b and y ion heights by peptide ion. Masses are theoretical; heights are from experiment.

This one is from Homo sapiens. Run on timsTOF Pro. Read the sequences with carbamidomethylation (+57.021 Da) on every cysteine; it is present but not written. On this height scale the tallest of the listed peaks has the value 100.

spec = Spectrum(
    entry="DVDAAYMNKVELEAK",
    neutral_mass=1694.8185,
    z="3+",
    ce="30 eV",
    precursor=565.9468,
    peaks=[(930.525, 100, "y8"), (816.483, 96, "y7"), (612.818, 82, "y10²⁺"), (589.319, 78, "y5"), (648.337, 78, "y11²⁺"), (460.277, 66, "y4"), (688.388, 66, "y6"), (741.369, 64, "y13²⁺"), (330.130, 63, "b3"), (472.204, 62, "b5"), (218.150, 61, "y2"), (531.287, 32, "y9²⁺"), (683.855, 14, "y12²⁺")]
)

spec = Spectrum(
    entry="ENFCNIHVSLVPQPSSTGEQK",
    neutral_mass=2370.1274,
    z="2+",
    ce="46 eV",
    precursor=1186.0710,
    peaks=[(649.315, 100, "y6"), (778.319, 87, "b6"), (1058.511, 77, "y10"), (1014.446, 68, "b8"), (1313.631, 35, "b11"), (562.283, 32, "y5"), (833.400, 32, "y8"), (915.378, 32, "b7"), (961.458, 32, "y9"), (1157.580, 32, "y11")]
)

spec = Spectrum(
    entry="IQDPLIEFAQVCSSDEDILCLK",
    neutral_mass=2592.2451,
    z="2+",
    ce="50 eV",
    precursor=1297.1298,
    peaks=[(1179.556, 100, "y10"), (567.314, 90, "b5"), (956.509, 84, "b8"), (1092.524, 72, "y9"), (646.396, 70, "y5"), (761.423, 67, "y6"), (420.228, 62, "y3"), (680.398, 58, "b6"), (809.440, 51, "b7"), (1254.673, 43, "b11"), (533.312, 41, "y4"), (1339.587, 41, "y11"), (1005.492, 38, "y8"), (1155.604, 38, "b10"), (357.177, 17, "b3")]
)

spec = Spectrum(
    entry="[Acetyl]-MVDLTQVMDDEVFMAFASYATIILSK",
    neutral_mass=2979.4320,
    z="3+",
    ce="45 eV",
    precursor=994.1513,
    peaks=[(602.285, 100, "b5"), (908.545, 97, "y8"), (234.145, 87, "y2"), (745.482, 67, "y7"), (1066.614, 65, "y10"), (460.313, 58, "y4"), (498.292, 55, "y9²⁺"), (1284.720, 53, "y12"), (1415.760, 49, "y13"), (1213.683, 48, "y11"), (607.345, 45, "y11²⁺"), (995.577, 38, "y9"), (273.127, 33, "b2"), (501.238, 32, "b4"), (829.412, 23, "b7"), (573.397, 13, "y5"), (730.344, 12, "b6"), (347.229, 11, "y3"), (674.445, 11, "y6")]
)

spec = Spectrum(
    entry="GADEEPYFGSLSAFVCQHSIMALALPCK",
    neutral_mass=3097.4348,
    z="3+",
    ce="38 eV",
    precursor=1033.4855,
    peaks=[(502.178, 100, "b5"), (701.401, 65, "y6"), (1169.081, 62, "y21²⁺"), (887.944, 61, "y15²⁺"), (404.196, 57, "y3"), (814.409, 56, "y14²⁺"), (599.231, 55, "b6"), (1095.547, 55, "y20²⁺"), (244.093, 54, "b3"), (1363.661, 54, "y24²⁺"), (1016.563, 53, "y9"), (620.831, 47, "y11²⁺"), (517.280, 46, "y4"), (909.362, 44, "b8"), (588.317, 42, "y5"), (923.462, 42, "y16²⁺"), (1299.139, 38, "y23²⁺"), (1166.500, 34, "b11"), (1041.947, 33, "b19²⁺"), (1199.528, 33, "b22²⁺"), (1053.416, 29, "b10"), (1067.036, 28, "y19²⁺"), (772.439, 26, "y7"), (373.135, 25, "b4"), (762.294, 25, "b7"), (903.479, 25, "y8"), (966.384, 25, "b9"), (684.860, 23, "y12²⁺"), (966.978, 12, "y17²⁺"), (1023.520, 11, "y18²⁺"), (1103.595, 10, "y10"), (1250.613, 10, "y22²⁺"), (1324.569, 10, "b13"), (1348.130, 10, "b25²⁺")]
)

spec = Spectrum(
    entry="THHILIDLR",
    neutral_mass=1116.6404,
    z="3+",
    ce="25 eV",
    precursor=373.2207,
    peaks=[(288.203, 100, "y2"), (376.173, 82, "b3"), (403.230, 80, "y3"), (629.398, 46, "y5"), (239.114, 41, "b2"), (516.314, 32, "y4"), (489.257, 20, "b4"), (602.341, 17, "b5"), (742.482, 15, "y6"), (879.541, 9, "y7")]
)

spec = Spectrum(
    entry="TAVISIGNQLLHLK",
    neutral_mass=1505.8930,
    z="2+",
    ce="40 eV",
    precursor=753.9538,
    peaks=[(922.547, 100, "y8"), (397.256, 54, "y3"), (1122.663, 51, "y10"), (623.424, 47, "y5"), (385.245, 43, "b4"), (272.160, 41, "b3"), (510.340, 38, "y4"), (1035.631, 31, "y9"), (642.382, 29, "b7"), (260.197, 21, "y2"), (472.277, 19, "b5"), (756.425, 18, "b8"), (751.482, 17, "y6"), (1235.747, 15, "y11"), (997.568, 14, "b10"), (865.525, 14, "y7"), (884.484, 5, "b9"), (1110.652, 4, "b11")]
)